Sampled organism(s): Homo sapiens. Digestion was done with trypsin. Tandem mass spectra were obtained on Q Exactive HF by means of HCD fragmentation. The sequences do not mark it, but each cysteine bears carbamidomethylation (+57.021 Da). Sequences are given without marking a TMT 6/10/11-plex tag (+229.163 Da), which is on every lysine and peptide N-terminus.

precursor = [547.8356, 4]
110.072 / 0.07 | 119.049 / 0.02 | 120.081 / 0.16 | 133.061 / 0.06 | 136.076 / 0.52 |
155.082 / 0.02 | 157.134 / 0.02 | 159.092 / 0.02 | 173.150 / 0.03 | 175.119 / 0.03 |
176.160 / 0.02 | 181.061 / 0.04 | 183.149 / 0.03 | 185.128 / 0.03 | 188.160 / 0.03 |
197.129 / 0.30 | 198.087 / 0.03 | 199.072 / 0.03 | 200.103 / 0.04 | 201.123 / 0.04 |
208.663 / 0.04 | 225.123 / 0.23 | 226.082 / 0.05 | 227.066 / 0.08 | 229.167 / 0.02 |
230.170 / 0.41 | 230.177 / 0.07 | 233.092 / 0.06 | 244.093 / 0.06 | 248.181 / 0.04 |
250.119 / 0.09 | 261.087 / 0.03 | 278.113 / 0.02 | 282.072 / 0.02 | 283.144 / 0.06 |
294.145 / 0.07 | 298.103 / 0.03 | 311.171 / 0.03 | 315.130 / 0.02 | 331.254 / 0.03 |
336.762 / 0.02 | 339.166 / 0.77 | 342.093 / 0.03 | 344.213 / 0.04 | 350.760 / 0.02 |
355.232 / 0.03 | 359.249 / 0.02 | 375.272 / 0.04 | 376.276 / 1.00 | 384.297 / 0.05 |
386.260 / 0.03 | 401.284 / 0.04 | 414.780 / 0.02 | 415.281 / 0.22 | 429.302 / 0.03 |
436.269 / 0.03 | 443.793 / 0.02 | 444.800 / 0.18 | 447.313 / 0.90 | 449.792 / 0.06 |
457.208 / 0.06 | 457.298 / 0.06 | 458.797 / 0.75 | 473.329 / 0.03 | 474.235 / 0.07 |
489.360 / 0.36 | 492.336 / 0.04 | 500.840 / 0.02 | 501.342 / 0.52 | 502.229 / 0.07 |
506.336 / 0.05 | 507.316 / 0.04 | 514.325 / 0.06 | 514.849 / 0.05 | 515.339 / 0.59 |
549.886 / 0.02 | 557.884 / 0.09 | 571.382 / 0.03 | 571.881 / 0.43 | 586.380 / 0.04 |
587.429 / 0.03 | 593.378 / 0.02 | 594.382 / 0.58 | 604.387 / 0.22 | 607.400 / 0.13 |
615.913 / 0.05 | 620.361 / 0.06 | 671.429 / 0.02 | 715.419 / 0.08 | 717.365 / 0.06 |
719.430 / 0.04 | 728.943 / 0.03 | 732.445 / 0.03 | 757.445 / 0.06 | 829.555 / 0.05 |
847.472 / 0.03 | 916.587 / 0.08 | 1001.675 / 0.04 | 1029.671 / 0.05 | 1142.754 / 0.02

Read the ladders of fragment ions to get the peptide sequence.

The neutral mass calculated from the precursor m/z 547.8356 and charge 4+ is 2187.313 Da.

In the y series, reading runs from the C-terminus and begins at water plus a proton (19.018):
y1 376.276: +357.258 = K(+229.16)
y2 489.360: +113.084 = L/I
y3 604.387: +115.027 = D
y4 732.445: +128.058 = Q
y5 847.472: +115.027 = D
The last y ion falls 1340.85 short of MH+, which corresponds to unidentified residues

The b ions, taken from the N-terminus, build up from a proton (1.007):
b1 587.429: +586.422 = K(+229.16) with the terminal +229.16
b3 829.555: +242.126 = maybe E + L/I; order not shown
b4 916.587: +87.032 = S
b5 1029.671: +113.084 = L/I
b6 1142.754: +113.083 = L/I

From b 1142.754, y 847.472 and the neutral mass: 199.10 = maybe A + Q; order not shown

Partial sequence: K(242.126 Da)SLL(199.10 Da)DQDLK. L stands for leucine or isoleucine, which have the same mass.

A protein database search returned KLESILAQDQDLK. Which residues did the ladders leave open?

Gap 242.126 -> LE (242.127)
Gap 199.10 -> AQ (199.096)
Its calculated mass is 2187.308 Da, and the precursor gives 2187.313.

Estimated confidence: 99%
Peaks accounted for: 376.276 y1 | 489.360 y2 | 604.387 y3 | 732.445 y4 | 847.472 y5 | 587.429 b1 | 350.760 b2++ | 829.555 b3 | 415.281 b3++ | 916.587 b4 | 458.797 b4++ | 1029.671 b5 | 515.339 b5++ | 1142.754 b6 | 571.881 b6++ | 607.400 b7++ | 671.429 b8++ | 728.943 b9++ | 359.249 y1-NH3 | 586.380 y3-H2O | 715.419 y4-NH3 | 449.792 b4-H2O++ | 506.336 b5-H2O++ | 1001.675 a5 | 315.130 internal AQD | 230.170 cleaved tag